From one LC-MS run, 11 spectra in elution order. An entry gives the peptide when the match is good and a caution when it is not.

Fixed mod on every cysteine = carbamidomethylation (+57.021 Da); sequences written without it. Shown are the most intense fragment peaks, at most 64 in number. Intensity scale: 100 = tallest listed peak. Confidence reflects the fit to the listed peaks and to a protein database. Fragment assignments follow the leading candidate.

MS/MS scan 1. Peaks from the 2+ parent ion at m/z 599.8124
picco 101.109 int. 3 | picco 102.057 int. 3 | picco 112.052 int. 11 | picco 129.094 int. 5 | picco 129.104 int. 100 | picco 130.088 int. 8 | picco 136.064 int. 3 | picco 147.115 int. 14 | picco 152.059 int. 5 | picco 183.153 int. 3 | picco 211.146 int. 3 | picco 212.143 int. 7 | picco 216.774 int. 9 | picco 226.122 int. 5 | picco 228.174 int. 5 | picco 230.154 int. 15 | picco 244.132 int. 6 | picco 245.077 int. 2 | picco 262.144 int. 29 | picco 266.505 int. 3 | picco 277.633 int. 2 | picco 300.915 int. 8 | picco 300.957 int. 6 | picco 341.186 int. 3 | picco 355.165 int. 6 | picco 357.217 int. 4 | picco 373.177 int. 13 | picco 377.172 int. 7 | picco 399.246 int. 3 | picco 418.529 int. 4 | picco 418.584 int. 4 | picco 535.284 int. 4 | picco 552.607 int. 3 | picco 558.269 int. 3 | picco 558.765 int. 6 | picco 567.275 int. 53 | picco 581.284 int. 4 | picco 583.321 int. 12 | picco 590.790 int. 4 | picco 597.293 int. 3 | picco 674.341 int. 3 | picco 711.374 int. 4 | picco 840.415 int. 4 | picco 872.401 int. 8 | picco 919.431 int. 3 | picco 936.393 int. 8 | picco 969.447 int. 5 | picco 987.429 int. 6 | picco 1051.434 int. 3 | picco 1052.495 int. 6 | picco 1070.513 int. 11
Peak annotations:
* 147.12 = y1+
* 230.15 = y2+
* 1070.51 = y9+
* 244.13 = b2+
* 373.18 = b3+
* 583.32 = b5+
* 711.37 = b6+
* 840.42 = b7+
* 969.45 = b8+
* 1052.50 = b9+
* 129.10 = y1-H2O+
* 130.09 = y1-NH3+
* 212.14 = y2-H2O+
* 341.19 = y3-H2O+
* 226.12 = b2-H2O+
* 355.17 = b3-H2O+
* 101.11 = a1+
* 597.29 = int(PIQEE)
* 102.06 = Imm-E
Plausible peptides:
1) KDEPIQEET[-18.0106]K (good, 90%)
Modified residues: dehydration on T9
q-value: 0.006
Neutral mass: 1197.610 Da

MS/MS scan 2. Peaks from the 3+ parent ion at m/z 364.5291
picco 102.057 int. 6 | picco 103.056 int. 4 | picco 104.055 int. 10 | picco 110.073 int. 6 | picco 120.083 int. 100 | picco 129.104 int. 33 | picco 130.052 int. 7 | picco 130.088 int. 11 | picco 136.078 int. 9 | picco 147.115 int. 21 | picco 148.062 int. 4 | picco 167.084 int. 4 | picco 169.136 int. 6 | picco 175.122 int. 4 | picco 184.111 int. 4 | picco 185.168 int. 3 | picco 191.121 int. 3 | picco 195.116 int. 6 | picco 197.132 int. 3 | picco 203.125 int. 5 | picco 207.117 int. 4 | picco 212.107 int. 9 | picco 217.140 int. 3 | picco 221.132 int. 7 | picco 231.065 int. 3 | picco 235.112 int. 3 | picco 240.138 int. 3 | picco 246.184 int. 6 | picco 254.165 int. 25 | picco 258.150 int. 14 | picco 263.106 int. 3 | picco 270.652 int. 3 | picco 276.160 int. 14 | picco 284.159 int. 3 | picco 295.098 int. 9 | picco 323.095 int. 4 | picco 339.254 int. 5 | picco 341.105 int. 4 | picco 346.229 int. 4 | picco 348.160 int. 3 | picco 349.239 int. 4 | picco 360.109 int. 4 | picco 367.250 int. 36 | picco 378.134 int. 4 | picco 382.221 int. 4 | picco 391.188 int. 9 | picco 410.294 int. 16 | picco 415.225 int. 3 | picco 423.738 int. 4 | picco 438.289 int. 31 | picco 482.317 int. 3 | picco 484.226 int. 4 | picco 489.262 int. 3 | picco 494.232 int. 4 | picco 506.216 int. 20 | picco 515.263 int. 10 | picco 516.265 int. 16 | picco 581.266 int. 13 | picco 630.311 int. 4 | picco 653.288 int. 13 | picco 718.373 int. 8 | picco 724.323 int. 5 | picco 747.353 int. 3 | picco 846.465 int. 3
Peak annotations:
* 147.12 = y1+
* 276.16 = y2+
* 391.19 = y3+
* 506.22 = y4+
* 653.29 = y5+
* 724.32 = y6+
* 254.17 = b2+
* 367.25 = b3+
* 438.29 = b4+
* 129.10 = y1-H2O+
* 130.09 = y1-NH3+
* 258.15 = y2-H2O+
* 349.24 = b3-H2O+
* 175.12 = b3-H2O++
* 339.25 = a3+
* 410.29 = a4+
* 231.07 = int(DD)
* 235.11 = int(FD-CO)
* 263.11 = int(FD)
* 360.11 = int(DDE)
* 378.13 = int(FDD)
* 102.06 = Imm-E
* 120.08 = Imm-F
Plausible peptides:
1) RPLAFDDEK as its M+1 isotope (firm, 99%)
Modified residues: none
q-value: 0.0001
Neutral mass: 1090.565 Da (M+1 peak)

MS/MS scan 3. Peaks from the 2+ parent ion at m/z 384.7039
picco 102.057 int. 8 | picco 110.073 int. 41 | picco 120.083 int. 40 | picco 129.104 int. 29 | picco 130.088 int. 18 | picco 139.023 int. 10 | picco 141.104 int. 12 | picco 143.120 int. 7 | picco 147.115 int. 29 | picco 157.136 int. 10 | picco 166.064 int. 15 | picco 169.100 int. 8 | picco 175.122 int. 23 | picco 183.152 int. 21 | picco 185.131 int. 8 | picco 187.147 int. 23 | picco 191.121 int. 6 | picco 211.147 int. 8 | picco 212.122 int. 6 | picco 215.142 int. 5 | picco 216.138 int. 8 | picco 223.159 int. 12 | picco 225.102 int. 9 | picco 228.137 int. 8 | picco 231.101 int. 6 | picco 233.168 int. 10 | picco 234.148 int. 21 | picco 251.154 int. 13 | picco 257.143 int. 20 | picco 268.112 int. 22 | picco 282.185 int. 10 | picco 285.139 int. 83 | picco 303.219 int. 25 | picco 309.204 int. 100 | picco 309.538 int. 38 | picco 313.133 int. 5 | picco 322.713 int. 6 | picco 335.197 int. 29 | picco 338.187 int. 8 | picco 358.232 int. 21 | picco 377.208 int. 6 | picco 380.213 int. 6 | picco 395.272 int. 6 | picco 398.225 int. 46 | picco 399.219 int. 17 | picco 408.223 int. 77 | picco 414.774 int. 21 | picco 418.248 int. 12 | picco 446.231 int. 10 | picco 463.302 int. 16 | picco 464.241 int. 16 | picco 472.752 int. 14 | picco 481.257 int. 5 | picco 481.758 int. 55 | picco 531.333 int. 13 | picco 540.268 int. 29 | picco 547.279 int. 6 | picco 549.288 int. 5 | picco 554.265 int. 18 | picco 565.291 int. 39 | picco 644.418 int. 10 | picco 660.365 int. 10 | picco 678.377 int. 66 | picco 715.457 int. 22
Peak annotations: -
Plausible peptides: not identified
Neutral mass: 767.393 Da

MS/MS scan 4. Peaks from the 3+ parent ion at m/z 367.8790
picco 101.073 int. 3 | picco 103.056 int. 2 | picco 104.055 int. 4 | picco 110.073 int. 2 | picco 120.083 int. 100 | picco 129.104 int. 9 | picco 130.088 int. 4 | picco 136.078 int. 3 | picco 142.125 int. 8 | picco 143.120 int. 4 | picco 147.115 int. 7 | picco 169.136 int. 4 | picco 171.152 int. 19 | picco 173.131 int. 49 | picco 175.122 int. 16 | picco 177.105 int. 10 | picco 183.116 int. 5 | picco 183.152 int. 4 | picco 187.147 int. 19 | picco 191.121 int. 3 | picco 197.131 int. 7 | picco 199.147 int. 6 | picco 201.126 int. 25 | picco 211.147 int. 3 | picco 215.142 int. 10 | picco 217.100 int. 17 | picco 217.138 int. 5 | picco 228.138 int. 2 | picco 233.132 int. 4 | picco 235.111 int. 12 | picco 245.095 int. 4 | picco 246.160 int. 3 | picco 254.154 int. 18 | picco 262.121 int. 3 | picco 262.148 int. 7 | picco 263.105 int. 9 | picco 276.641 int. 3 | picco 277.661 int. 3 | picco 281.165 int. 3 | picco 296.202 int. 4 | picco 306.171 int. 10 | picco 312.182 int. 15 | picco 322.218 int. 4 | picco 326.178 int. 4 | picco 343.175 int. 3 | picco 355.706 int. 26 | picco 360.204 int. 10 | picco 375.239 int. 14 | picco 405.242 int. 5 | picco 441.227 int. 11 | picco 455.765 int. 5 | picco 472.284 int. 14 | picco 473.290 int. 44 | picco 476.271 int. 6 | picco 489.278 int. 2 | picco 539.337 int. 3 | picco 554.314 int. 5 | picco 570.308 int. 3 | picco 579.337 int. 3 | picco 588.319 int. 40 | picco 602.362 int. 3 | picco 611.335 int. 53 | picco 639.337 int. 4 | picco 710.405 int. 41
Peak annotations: -
Plausible peptides: none found
Neutral mass: 1100.615 Da

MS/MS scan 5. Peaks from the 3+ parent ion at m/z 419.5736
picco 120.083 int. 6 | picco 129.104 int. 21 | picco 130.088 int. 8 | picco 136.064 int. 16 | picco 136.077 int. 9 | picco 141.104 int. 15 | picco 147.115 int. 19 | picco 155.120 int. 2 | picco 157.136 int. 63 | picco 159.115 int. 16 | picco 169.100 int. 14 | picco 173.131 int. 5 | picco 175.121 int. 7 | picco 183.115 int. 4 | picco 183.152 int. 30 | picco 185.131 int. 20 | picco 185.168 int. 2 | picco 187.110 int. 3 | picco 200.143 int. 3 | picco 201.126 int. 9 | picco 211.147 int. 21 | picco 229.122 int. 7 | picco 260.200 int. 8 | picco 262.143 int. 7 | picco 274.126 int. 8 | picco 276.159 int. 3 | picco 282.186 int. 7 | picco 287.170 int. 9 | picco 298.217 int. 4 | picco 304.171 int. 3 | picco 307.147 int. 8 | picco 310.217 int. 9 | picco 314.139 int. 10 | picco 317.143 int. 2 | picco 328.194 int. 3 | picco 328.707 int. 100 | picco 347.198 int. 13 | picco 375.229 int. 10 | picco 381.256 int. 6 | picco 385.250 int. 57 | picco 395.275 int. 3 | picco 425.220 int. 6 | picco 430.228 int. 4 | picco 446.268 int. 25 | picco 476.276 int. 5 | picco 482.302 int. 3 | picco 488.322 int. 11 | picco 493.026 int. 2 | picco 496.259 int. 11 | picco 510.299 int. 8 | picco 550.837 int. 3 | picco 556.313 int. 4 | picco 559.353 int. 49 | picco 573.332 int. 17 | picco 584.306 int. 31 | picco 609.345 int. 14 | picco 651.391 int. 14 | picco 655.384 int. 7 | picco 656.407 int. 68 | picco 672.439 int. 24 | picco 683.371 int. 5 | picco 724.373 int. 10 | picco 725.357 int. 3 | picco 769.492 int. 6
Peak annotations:
* 147.12 = y1+
* 260.20 = y2+
* 375.23 = y3+
* 476.28 = y4+
* 573.33 = y5+
* 287.17 = y5++
* 317.14 = b2+
* 430.23 = b3+
* 584.31 = b5+
* 683.37 = b6+
* 129.10 = y1-H2O+
* 130.09 = y1-NH3+
* 328.19 = y6-NH3++
* 556.31 = a5+
* 655.38 = a6+
Plausible peptides:
1) CRIPGVPTDLK as its M+1 isotope (good, 90%)
Modified residues: only the fixed ones
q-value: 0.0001
Neutral mass: 1255.699 Da (M+1 peak)

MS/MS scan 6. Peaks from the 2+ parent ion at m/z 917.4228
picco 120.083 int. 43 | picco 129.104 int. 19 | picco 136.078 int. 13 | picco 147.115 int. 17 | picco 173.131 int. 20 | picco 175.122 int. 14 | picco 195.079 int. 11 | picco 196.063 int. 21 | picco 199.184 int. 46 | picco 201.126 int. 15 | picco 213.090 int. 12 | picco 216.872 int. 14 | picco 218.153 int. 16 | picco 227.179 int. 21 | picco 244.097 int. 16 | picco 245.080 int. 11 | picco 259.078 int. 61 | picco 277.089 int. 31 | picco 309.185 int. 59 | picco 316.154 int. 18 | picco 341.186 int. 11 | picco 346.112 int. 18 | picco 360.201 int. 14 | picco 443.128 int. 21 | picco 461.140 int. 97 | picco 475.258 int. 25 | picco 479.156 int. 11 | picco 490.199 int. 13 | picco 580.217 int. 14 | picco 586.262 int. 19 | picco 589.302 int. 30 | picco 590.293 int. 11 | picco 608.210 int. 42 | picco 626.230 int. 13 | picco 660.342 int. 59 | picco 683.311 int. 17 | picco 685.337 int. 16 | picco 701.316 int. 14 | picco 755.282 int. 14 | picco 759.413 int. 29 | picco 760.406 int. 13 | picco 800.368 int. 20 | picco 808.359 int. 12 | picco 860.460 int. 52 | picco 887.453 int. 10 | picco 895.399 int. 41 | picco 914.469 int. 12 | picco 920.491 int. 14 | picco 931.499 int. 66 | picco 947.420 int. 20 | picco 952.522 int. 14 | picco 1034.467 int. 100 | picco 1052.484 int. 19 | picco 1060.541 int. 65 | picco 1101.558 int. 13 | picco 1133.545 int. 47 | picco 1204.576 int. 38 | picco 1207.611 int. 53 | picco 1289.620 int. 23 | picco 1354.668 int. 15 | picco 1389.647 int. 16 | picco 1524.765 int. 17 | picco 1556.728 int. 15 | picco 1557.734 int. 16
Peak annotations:
* 147.12 = y1+
* 218.15 = y2+
* 475.26 = y5+
* 589.30 = y6+
* 660.34 = y7+
* 759.41 = y8+
* 860.46 = y9+
* 931.50 = y10+
* 1060.54 = y11+
* 1207.61 = y12+
* 277.09 = b2+
* 479.16 = b4+
* 129.10 = y1-H2O+
* 201.13 = y2-NH3+
* 914.47 = y10-NH3+
* 213.09 = b2-CH4SO+
* 259.08 = b2-H2O+
* 346.11 = b3-H2O+
* 461.14 = b4-H2O+
* 608.21 = b5-H2O+
* 755.28 = b6-H2O+
* 120.08 = Imm-F
Plausible peptides:
1) EM[+15.9949]SDFFEATVANGAEAK as its M+1 isotope (firm, 99%)
Modified residues: oxidation on M2
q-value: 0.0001
Neutral mass: 1832.831 Da (M+1 peak)

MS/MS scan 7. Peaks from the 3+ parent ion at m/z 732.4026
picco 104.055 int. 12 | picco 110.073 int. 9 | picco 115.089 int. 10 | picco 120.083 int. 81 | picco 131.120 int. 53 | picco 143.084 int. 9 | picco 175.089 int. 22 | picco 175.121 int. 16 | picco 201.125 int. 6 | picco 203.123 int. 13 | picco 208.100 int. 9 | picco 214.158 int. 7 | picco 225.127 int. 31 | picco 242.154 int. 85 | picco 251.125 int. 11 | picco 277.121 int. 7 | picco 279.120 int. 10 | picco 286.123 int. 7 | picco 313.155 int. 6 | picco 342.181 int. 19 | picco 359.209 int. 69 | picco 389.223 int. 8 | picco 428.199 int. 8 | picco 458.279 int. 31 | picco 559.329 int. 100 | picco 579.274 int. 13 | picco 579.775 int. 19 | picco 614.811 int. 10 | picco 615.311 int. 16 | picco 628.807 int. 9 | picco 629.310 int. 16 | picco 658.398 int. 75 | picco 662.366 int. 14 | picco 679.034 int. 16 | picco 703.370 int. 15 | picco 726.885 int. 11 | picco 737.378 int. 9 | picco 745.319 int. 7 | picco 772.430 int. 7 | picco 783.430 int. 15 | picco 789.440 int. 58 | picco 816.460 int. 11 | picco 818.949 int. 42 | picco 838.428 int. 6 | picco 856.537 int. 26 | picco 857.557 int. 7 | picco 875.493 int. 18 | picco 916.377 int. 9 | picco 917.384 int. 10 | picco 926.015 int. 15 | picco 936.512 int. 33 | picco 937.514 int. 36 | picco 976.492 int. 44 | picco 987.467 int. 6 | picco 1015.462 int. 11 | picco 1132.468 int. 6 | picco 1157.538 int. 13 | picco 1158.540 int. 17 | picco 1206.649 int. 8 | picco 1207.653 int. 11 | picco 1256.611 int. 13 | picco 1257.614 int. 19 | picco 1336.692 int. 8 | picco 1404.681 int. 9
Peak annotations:
* 175.12 = y1+
* 856.54 = y8+
* 662.37 = y12++
* 726.89 = y13++
* 783.43 = y14++
* 818.95 = y15++
* 875.49 = y16++
* 926.02 = y17++
* 143.08 = b2+
* 428.20 = b4-H2O+
* 115.09 = a2+
* 110.07 = Imm-H
Plausible peptides:
1) AAW[+15.9949]TIALESQDHPTALVLSR (tentative, 40%)
Neutral mass: 2194.186 Da

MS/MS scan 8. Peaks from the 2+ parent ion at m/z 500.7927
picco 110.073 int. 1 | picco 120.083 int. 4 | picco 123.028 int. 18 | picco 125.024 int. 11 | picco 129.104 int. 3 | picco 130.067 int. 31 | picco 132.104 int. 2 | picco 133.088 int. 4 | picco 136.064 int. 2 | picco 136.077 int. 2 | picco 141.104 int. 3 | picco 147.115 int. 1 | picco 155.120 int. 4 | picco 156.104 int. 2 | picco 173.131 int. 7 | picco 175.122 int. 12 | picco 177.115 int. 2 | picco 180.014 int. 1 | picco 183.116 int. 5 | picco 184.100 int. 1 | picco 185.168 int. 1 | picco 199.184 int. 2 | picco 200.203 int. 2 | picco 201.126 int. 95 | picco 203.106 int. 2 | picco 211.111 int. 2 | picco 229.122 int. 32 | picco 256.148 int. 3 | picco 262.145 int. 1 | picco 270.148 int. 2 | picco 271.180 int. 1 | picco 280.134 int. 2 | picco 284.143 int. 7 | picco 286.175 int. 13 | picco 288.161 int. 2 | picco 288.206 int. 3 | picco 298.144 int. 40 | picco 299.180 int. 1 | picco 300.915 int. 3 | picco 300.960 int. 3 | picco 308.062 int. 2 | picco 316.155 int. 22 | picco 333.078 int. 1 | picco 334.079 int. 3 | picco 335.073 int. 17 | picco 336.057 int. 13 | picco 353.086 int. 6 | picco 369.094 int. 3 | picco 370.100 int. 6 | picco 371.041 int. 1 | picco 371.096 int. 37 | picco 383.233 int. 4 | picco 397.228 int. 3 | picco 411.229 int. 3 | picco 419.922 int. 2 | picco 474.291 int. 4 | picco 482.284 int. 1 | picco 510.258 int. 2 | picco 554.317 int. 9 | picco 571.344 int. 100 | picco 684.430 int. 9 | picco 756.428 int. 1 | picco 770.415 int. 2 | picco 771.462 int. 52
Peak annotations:
* 175.12 = y1+
* 288.21 = y2+
* 474.29 = y3+
* 571.34 = y4+
* 286.18 = y4++
* 684.43 = y5+
* 771.46 = y6+
* 229.12 = b2+
* 316.16 = b3+
* 271.18 = y2-NH3+
* 554.32 = y4-NH3+
* 211.11 = b2-H2O+
* 298.14 = b3-H2O+
* 411.23 = b4-H2O+
* 201.13 = a2+
* 288.16 = a3+
* 256.15 = int(PW-CO)
* 284.14 = int(PW)
* 397.23 = int(IPW)
Plausible peptides:
1) DLSIPWIR as its M+1 isotope (firm, 99%)
Modified residues: none
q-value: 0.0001
Neutral mass: 999.571 Da (M+1 peak)

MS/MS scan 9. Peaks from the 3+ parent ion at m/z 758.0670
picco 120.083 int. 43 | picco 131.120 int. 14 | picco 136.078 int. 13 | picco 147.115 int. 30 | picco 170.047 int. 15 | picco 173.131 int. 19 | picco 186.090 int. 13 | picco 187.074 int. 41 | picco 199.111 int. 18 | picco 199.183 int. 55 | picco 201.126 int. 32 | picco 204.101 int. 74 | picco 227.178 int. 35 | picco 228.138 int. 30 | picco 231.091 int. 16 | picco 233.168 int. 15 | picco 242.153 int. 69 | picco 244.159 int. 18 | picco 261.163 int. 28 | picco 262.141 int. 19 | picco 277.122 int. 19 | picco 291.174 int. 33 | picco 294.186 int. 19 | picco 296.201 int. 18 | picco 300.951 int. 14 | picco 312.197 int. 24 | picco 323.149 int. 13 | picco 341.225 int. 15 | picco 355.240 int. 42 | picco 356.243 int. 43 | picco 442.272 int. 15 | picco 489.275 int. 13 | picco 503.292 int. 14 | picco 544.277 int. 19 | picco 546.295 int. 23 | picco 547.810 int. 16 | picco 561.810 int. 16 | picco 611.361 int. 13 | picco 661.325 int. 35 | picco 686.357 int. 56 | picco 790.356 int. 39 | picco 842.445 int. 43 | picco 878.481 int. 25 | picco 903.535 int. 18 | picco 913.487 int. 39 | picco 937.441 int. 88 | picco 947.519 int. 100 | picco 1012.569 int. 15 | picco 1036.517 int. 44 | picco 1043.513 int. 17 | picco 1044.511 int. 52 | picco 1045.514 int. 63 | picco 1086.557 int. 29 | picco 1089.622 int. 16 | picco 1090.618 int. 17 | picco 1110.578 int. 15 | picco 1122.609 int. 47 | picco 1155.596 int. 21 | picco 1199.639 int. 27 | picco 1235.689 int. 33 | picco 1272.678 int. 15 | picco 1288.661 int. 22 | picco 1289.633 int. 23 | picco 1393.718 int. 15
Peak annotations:
* 147.12 = y1+
* 262.14 = y2+
* 546.30 = y5+
* 661.33 = y6+
* 937.44 = y8+
* 1036.52 = y9+
* 1393.72 = y12+
* 201.13 = b2+
* 878.48 = b9+
* 1122.61 = b11+
* 561.81 = b11++
* 1235.69 = b12+
* 296.20 = b3-H2O+
* 173.13 = a2+
* 228.14 = int(LGG)
* 323.15 = int(GGHA)
* 489.28 = int(IVFE)
* 120.08 = Imm-F
Plausible peptides:
1) LSLELGGHAPFIVFEDANVDK as its M+1 isotope (good, 90%)
Modified residues: none
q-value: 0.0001
Neutral mass: 2271.179 Da (M+1 peak)

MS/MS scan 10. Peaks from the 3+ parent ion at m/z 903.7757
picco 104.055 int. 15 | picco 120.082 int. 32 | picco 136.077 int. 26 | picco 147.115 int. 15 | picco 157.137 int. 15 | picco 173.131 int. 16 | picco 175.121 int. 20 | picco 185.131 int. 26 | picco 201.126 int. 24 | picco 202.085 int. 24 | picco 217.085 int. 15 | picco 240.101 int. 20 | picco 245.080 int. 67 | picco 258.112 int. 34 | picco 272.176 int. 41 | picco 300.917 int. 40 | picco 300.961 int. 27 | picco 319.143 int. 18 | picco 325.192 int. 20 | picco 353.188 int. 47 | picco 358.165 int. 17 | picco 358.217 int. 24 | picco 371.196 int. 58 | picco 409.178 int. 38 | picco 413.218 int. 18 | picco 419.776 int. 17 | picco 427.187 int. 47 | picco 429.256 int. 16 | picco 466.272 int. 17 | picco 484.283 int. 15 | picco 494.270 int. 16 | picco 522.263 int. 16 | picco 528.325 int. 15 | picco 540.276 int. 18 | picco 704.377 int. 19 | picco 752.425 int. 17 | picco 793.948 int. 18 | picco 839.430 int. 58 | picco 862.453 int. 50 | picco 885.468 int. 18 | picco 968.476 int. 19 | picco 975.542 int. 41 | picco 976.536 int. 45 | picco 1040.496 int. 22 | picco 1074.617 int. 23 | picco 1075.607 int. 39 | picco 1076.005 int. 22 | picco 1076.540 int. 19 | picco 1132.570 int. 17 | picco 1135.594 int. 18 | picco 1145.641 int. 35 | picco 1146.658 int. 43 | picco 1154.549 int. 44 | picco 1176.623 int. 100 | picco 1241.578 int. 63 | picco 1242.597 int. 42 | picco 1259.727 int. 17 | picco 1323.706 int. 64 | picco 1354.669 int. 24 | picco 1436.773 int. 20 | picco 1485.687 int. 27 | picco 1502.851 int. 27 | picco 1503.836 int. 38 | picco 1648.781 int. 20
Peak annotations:
* 147.12 = y1+
* 413.22 = y3+
* 839.43 = y7+
* 968.48 = y8+
* 1154.55 = y10+
* 1241.58 = y11+
* 1354.67 = y12+
* 1485.69 = y13+
* 1648.78 = y14+
* 1040.50 = y18++
* 1076.01 = y19++
* 1132.57 = y20++
* 245.08 = b2+
* 358.17 = b3+
* 427.19 = b4-H2O+
* 540.28 = b5-H2O+
* 217.09 = a2+
* 319.14 = int(GNF)
* 104.06 = Imm-M
* 120.08 = Imm-F
* 136.08 = Imm-Y
Plausible peptides:
1) EDLSLAGNFLYMLSGEEPSELHEK as its M+1 isotope (firm, 99%)
Modified residues: none
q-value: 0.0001
Neutral mass: 2708.305 Da (M+1 peak)

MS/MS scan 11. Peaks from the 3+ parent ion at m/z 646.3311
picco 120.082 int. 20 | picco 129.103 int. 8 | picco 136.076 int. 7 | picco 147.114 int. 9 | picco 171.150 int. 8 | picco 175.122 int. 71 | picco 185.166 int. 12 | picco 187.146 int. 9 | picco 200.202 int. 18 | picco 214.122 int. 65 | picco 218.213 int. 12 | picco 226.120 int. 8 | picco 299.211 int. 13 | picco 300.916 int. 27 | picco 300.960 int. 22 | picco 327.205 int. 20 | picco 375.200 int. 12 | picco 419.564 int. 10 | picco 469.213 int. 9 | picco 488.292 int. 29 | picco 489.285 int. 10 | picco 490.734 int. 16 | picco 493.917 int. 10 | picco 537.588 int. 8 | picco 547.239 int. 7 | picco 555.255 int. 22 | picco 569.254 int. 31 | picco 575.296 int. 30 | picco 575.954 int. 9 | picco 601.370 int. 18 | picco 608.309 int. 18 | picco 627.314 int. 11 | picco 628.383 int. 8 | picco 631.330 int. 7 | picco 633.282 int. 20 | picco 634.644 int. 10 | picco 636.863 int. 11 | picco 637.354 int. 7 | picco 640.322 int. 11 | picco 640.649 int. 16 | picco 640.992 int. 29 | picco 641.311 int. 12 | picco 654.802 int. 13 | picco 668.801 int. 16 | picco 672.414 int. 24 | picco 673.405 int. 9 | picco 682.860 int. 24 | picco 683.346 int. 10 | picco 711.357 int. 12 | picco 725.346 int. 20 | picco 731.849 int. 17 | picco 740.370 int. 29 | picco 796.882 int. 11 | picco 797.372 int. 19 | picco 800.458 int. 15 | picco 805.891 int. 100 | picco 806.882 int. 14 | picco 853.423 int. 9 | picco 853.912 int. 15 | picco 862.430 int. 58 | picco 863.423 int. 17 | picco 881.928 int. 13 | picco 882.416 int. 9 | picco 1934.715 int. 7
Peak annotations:
* 175.12 = y1+
* 375.20 = y3+
* 488.29 = y4+
* 601.37 = y5+
* 672.41 = y6+
* 800.46 = y7+
* 740.37 = y13++
* 805.89 = y14++
* 862.43 = y15++
* 214.12 = b3+
* 327.21 = b4+
* 731.85 = y13-NH3++
* 796.88 = y14-H2O++
* 797.37 = y14-NH3++
* 853.42 = y15-H2O++
* 853.91 = y15-NH3++
* 299.21 = a4+
* 640.32 = parent-H2O+++
* 640.65 = parent-NH3+++
Plausible peptides:
1) GGVIMDVINAEQAIIAER with a calcium ion in place of two protons (+37.947 Da); the site is not settled (good, 90%)
Neutral mass: 1935.971 Da

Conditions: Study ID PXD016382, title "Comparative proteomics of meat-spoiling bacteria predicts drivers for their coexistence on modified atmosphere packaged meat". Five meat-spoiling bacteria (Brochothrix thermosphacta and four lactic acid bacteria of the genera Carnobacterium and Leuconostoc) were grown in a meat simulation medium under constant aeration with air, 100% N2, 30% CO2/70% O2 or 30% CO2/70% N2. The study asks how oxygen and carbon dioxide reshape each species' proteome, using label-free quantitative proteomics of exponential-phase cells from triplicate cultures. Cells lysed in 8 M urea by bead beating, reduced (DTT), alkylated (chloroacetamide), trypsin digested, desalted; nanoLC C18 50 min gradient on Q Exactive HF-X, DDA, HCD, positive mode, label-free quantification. Experimental condition: material: bacterial cells; medium: meat simulation medium; time: exponential growth phase. Protease: trypsin. Which instrument and fragmentation? Q Exactive HF-X and HCD.